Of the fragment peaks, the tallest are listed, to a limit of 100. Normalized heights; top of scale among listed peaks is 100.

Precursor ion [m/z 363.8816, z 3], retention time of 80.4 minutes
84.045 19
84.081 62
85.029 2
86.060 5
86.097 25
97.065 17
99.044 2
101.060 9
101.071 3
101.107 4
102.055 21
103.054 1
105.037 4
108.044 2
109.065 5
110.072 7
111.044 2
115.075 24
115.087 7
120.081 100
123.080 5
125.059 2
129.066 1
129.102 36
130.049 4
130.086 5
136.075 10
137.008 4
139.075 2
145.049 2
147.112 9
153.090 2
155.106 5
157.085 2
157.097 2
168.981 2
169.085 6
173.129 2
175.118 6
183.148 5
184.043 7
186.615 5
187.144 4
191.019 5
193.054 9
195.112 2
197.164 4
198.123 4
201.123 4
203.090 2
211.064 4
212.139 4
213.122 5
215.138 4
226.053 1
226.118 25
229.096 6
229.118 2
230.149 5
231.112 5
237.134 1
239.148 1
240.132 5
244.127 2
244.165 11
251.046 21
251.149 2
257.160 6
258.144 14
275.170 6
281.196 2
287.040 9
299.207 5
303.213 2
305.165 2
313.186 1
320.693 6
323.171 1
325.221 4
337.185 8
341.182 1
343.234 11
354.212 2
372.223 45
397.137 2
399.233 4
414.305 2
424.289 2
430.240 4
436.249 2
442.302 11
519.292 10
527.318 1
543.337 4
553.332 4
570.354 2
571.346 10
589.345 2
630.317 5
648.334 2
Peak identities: 147.112 (y(1) +K), 275.170 (y(2) +Q), 372.223 (y(3) +P), 186.615 (y(3)^2+), 519.292 (y(4) +F), 648.334 (y(5) +E), 230.149 (b(2) +KT), 343.234 (b(3) +L), 442.302 (b(4) +V), 571.346 (b(5) +E), 129.102 (y(1)-H2O), 130.086 (y(1)-NH3), 257.160 (y(2)-H2O), 258.144 (y(2)-NH3), 354.212 (y(3)-H2O), 212.139 (b(2)-H2O), 213.122 (b(2)-NH3), 325.221 (b(3)-H2O), 424.289 (b(4)-H2O), 553.332 (b(5)-H2O), 399.233 (b(7)-H2O^2+), 101.107 (a(1)), 414.305 (a(4)), 84.045 (immonium E-H2O), 84.081 (immonium K-NH3), 86.097 (immonium L/I), 101.071 (immonium Q), 102.055 (immonium E), 120.081 (immonium F)
Proposed sequence: KTLVEFPQK
Conf.: very strong
Alternative assignments: n/a
Modifications: none | Theoretical neutral mass: 1088.6230 Da | Share of listed intensity explained: 56% | Bond coverage: 7 of 8 | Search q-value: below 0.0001

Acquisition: Species listed for the study: Macaca mulatta and Rattus norvegicus. Recorded for this sample: material: dorsolateral prefrontal cortex; time: 28.6 years of age; age group: aged; extract: heat-stable fraction, total lysate (unenriched). Protease: trypsin. Spectra from Q Exactive.